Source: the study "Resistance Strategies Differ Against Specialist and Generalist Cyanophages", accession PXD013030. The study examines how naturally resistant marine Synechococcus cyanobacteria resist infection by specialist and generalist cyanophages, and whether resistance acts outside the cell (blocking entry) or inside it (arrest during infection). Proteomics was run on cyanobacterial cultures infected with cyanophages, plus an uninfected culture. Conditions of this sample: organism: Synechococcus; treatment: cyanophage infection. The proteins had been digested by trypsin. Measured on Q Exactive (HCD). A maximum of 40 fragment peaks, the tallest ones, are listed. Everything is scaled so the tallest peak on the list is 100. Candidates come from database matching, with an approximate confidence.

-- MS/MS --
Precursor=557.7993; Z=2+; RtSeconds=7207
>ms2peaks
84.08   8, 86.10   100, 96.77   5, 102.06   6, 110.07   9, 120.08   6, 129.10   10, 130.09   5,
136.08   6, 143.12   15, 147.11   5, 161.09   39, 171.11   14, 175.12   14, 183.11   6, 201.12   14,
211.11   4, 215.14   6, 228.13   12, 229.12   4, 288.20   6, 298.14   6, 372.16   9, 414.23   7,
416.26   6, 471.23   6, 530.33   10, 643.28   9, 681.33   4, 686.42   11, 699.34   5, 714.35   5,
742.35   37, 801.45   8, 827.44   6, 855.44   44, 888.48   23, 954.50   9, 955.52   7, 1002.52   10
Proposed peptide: YAHVGDVIVAA - 0.99
PTMs: none; Calculated mass: 1113.5819 Da; Precursor error: +2.0 ppm; Matched intensity: 61%; Observed mass: 1113.584 Da; Cleavage: one end was not made by the enzyme; Order taken from the database: Y1-H3, G5-D6
What each peak is: 86.10 imm L/I, 110.07 imm H, 136.08 imm Y, 143.12 int. VA-CO, 161.09 y2, 171.11 int. VA, 372.16 b3, 471.23 b4, 643.28 b6, 714.35 a7, 742.35 b7, 827.44 a8, 855.44 b8, 954.50 b9, 955.52 b9 13C